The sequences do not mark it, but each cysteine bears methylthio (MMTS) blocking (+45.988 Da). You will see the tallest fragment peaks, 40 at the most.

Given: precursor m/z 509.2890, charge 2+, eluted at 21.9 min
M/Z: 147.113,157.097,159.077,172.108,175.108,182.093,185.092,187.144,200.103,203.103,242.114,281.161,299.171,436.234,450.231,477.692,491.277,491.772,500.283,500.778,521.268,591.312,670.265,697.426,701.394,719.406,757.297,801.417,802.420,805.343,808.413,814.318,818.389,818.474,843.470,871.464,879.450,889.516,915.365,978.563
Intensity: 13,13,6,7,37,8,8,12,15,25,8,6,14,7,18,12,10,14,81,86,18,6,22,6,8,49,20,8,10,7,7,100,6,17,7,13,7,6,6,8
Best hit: QAVPEKPVK + a sodium ion in place of a proton (+21.982 Da) (site open) (confidence 90%)
Taxon: Mus musculus
Explained peaks:
147.113,y1+
172.108,a2+
182.093,b2-H2O+
200.103,b2+
281.161,b3-H2O+
299.171,b3+
436.234,b8++
500.283,precursor-H2O++
500.778,precursor-NH3++
701.394,y6-H2O+
719.406,y6+
818.474,y7+
843.470,a8+
871.464,b8+
889.516,y8+

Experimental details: Species of origin: Mus musculus. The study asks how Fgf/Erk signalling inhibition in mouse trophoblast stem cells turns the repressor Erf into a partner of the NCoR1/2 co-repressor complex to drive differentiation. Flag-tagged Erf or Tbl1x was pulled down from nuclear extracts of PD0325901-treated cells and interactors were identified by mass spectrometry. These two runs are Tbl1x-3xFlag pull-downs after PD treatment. The sample: strain: TSGFP trophoblast stem cell line; material: trophoblast stem cells; genotype: Tbl1x-3xFlag overexpression; treatment: PD0325901; dose: 3 µM; extract: anti-FLAG co-immunoprecipitation of nuclear extract, on-bead digest; method: Orbitrap Fusion Lumos. The proteins underwent trypsin digestion. Fragment ions were generated by HCD.